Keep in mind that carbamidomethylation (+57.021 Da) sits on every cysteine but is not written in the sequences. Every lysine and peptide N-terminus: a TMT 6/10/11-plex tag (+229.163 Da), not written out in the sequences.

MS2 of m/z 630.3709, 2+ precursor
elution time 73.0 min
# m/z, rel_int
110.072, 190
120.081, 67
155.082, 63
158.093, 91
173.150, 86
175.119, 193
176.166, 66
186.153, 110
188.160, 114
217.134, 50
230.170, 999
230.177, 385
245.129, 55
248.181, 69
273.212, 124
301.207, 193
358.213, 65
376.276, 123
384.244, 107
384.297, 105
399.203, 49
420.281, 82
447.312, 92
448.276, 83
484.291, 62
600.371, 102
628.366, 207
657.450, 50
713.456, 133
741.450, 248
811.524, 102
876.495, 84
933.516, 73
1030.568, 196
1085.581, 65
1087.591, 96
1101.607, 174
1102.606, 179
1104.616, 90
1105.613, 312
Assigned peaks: 175.119 y1+, 876.495 y8+, 933.516 y9+, 384.244 b2+, 628.366 b4+, 741.450 b5+, 158.093 y1-NH3+, 600.371 a4+, 713.456 a5+, 120.081 immonium F, 230.170 cleaved tag
Best hit: PGPFLLSGSR (99%)
PTMs: only the fixed ones
Precursor error: +2.8 ppm
Explained intensity: 40%

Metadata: The sample analysed here came from Homo sapiens. Sample conditions: run type: fraction series; material: cells; fraction: 8. Proteins were digested with trypsin. MS2 spectra: HCD, acquired on Q Exactive HF.